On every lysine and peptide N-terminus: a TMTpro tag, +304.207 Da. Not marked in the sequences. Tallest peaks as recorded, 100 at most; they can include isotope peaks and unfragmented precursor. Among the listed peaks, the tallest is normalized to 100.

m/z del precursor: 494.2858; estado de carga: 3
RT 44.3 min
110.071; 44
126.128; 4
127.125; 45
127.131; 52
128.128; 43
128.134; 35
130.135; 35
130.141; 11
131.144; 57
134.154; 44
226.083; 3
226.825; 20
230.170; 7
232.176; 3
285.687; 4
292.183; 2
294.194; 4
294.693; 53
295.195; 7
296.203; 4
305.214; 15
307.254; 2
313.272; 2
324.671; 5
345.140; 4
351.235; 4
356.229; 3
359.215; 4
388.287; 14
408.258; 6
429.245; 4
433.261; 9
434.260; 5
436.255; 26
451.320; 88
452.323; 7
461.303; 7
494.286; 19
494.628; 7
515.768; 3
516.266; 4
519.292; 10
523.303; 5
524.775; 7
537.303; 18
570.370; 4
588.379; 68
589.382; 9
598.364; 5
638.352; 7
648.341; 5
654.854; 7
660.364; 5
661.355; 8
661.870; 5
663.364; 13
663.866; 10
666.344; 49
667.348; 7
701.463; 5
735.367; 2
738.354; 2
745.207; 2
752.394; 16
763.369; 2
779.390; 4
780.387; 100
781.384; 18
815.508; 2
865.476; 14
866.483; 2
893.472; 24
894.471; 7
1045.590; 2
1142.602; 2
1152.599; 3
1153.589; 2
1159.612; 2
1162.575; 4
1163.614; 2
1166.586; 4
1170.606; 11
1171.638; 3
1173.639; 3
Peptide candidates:
1. MTENIHK, 99%
Mods: only the fixed ones; Calculated mass: 1479.8365 Da; Mass error: -0.6 ppm; Intensity explained: 82%; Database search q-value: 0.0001; Measured neutral mass: 1479.836 Da
What each peak is: 110.071 (imm(H)); 126.128 (reporter); 127.125 (reporter); 127.131 (reporter); 128.128 (reporter); 128.134 (reporter); 130.135 (reporter); 130.141 (reporter); 131.144 (reporter); 134.154 (reporter); 294.693 (y2^2+); 295.195 (y2^2+ 13C); 305.214 (tag ion); 345.140 (internal TEN); 351.235 (y3^2+); 408.258 (y4^2+); 436.255 (b1); 451.320 (y1); 452.323 (y1 13C); 494.286 (parent^3+); 515.768 (b6^2+); 516.266 (b6^2+ 13C); 519.292 (b2-18); 523.303 (y6^2+); 537.303 (b2); 570.370 (y2-18); 588.379 (y2); 589.382 (y2 13C); 638.352 (a3); 648.341 (b3-18); 666.344 (b3); 667.348 (b3 13C); 701.463 (y3); 752.394 (a4); 780.387 (b4); 781.384 (b4 13C); 815.508 (y4); 865.476 (a5); 866.483 (a5 13C); 893.472 (b5); 894.471 (b5 13C); 1045.590 (y6)

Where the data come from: Proteins were cut into peptides with trypsin. What were the spectra measured on? Orbitrap Fusion Lumos.